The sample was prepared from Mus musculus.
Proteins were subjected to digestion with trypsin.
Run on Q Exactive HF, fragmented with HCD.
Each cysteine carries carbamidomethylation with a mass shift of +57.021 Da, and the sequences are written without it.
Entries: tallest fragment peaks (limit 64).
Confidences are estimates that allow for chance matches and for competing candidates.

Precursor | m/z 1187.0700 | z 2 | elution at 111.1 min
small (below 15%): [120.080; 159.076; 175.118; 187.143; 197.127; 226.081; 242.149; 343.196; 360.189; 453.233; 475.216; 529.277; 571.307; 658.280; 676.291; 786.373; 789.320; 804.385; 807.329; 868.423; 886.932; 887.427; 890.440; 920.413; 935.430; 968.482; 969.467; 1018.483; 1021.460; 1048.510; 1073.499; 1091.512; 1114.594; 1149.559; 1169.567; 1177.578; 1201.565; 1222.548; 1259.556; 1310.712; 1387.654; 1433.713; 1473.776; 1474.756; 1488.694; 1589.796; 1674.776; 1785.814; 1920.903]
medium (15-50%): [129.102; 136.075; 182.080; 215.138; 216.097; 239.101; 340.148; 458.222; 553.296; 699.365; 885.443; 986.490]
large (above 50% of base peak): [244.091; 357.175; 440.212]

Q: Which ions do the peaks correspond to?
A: y(1) +Y (182.08), y(2) +G (239.10), y(3) +T (340.15), y(4) +I (453.23), y(12) (1259.56), y(13) +K (1387.65), y(14) +T (1488.69), y(15) +W (1674.78), b(2) +NE (244.09), b(3) +I (357.18), b(4) +T (458.22), b(5) +L (571.31), b(6) +Q (699.37), b(7) +W (885.44), b(8) +T (986.49), b(9) +K (1114.59), b(11) +PV (1310.71), b(12) +Y (1473.78), b(17) (1920.90), y(16)-17 (1785.81), b(2)-18 (226.08), b(4)-18 (440.21), b(5)-18 (553.30), b(7)-17 (868.42), b(8)-18 (968.48), b(8)-17 (969.47), b(16)-17^2 (886.93), a(2) (216.10), int. TG (159.08), int. IT-28 (187.14), int. PV (197.13), int. IT (215.14), int. LQ (242.15), int. TLQ (343.20), int. PVY (360.19), int. PVYD (475.22), int. TLQW (529.28), imm. Y (136.08), b(16)-17^2 13C (887.43)

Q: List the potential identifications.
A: NEITLQWTKPVYDGGSMITGY (99%)

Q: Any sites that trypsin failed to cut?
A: Zero missed sites.